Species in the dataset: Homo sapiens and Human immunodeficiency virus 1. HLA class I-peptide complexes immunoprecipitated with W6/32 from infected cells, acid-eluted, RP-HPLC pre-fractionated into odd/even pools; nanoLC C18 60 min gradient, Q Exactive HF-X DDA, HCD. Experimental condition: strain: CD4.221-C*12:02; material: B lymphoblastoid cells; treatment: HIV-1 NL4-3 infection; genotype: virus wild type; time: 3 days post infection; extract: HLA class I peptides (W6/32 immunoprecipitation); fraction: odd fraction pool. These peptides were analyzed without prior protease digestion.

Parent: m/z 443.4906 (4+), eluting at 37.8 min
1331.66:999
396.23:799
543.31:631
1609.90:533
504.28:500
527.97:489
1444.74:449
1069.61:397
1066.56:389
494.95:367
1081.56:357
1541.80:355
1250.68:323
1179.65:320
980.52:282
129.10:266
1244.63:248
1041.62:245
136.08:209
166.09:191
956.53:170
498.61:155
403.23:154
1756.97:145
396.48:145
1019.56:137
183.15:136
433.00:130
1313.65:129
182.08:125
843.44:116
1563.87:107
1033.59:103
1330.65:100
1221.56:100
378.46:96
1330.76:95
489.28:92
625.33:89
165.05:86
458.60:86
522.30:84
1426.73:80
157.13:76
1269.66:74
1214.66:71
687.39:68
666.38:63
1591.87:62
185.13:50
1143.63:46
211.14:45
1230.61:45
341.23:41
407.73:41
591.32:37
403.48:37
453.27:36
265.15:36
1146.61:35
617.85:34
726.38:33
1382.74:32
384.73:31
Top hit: KTPLSYTHWRAGRPT
Estimated probability: 0.99
Calculated monoisotopic mass: 1769.9325 Da | Mass error: +0.4 ppm | Share of listed intensity explained: 26% | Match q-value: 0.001 | Species: Homo sapiens | Measured neutral mass: 1769.933 Da
Ions assigned: 136.08 imm Y | 980.52 y8 | 1081.56 y9 | 1244.63 y10 | 1313.65 y11-18 | 1331.66 y11 | 1426.73 y12-18 | 1444.74 y12 | 1541.80 y13